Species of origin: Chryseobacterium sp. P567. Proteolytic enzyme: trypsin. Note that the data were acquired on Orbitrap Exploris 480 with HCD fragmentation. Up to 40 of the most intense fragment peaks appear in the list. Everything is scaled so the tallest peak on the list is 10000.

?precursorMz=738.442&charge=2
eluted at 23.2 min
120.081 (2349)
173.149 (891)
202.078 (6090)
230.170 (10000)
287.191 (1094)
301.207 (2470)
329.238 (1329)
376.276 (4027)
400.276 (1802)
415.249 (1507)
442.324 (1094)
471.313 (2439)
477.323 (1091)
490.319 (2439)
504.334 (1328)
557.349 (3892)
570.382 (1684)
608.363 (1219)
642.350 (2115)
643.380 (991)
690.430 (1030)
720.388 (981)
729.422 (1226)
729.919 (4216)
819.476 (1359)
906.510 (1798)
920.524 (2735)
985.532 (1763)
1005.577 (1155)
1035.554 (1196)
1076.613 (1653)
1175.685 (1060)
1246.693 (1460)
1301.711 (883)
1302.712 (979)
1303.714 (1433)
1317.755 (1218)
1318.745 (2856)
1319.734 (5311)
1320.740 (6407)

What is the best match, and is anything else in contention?
#1 (+229.16)-AVAVSESVQK(+229.16) (99%)

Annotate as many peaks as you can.
cleaved tag at 230.170; b1 at 301.207; y1 at 376.276; b2 at 400.276; b3 at 471.313; y2 at 504.334; b4 at 570.382; y4 at 690.430; y5 at 819.476; y6 at 906.510; y7 at 1005.577; y8 at 1076.613; y9 at 1175.685

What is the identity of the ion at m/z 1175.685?
What appears at m/z 1175.685 is y9, namely the last 9 residues (VAVSESVQK), charge 1+.